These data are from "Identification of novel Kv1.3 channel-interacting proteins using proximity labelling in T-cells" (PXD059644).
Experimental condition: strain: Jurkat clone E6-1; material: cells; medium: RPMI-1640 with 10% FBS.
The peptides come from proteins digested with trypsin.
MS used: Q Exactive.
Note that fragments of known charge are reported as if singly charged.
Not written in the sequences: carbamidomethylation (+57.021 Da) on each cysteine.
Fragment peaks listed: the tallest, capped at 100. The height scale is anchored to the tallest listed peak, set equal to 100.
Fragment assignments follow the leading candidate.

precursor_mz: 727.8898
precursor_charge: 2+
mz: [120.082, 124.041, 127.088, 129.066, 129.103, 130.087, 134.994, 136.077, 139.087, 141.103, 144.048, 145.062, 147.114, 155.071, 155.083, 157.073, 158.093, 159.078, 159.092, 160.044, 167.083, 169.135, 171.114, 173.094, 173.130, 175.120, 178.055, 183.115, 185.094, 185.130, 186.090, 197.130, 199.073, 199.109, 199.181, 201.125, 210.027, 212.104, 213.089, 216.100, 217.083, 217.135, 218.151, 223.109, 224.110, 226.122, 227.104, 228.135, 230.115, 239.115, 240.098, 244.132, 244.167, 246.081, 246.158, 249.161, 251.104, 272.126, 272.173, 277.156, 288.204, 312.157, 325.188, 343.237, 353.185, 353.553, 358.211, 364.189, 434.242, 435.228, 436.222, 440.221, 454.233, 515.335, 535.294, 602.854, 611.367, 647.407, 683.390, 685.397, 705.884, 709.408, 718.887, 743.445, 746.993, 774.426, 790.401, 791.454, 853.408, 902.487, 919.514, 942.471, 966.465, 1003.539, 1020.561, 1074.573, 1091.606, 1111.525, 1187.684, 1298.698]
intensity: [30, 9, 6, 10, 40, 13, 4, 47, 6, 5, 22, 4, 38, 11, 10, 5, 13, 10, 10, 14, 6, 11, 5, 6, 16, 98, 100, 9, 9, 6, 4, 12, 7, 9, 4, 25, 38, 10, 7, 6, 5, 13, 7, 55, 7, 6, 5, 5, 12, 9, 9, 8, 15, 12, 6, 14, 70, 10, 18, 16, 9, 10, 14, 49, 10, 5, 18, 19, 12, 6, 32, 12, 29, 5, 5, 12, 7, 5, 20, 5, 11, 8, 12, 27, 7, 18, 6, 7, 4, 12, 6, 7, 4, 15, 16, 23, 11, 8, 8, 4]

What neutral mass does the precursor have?
From (m/z − 1.00728) × 2 we get 1453.765 Da.

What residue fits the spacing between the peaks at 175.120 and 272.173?
A gap of 97.053 fits proline (P), residue mass 97.053.

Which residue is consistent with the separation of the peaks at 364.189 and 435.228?
A difference of 71.039 is observed; it matches alanine (A), residue mass 71.037.

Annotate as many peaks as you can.
m/z 175.120: y1+
m/z 251.104: b2+
m/z 223.109: a2+
m/z 136.077: imm Y
m/z 1074.573: y9-NH3+
m/z 364.189: b3+
m/z 774.426: y6-NH3+
m/z 272.173: y2+
m/z 1020.561: y8+
m/z 1003.539: y8-NH3+
m/z 158.093: y1-NH3+
m/z 602.854: y10++
m/z 718.887: prec-H2O++
m/z 902.487: y7-NH3+
m/z 1091.606: y9+
m/z 611.367: y5-NH3+
m/z 791.454: y6+
m/z 919.514: y7+
m/z 435.228: b4+

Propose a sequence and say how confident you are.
{"SYIATQYSLRPR": 0.99}

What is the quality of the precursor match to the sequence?
Calculated m/z: 727.8912; error: -1.9 ppm.

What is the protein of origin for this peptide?
Delta(14)-sterol reductase LBR (LBR, Q14739), residues 160 to 171.